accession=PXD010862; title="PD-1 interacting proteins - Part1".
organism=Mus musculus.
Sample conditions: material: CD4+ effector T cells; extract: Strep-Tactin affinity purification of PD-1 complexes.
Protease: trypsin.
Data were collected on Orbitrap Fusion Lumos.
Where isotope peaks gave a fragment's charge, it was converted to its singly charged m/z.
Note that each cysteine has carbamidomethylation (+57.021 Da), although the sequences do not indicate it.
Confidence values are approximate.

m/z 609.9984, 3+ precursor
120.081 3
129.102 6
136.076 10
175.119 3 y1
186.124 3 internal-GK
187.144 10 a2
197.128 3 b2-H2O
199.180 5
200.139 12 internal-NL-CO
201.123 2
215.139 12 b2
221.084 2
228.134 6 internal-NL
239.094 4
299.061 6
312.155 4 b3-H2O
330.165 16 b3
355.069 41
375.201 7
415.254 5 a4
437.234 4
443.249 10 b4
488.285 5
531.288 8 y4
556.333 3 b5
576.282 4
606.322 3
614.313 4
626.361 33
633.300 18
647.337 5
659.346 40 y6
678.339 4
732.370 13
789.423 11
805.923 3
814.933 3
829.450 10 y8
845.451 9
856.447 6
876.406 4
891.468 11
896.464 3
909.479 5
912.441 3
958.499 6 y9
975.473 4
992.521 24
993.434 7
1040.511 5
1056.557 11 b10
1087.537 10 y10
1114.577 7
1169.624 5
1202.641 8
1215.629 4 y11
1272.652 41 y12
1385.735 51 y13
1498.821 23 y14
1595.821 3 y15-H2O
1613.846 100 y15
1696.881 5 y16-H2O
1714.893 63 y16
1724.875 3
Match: ITDIIGKEEGLGAENLR
Match confidence: firm
Molecular formula: C78H134N22O28
Calculated monoisotopic mass: 1826.9738 Da
Backbone bonds with an ion: 13 of 16
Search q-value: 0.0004
From protein: Acetyl-CoA carboxylase 1 (Acaca, Q5SWU9)
Location: 1781-1797
Precursor neutral mass: 1826.973 Da
Order taken from the database: G12-A13, E14-L16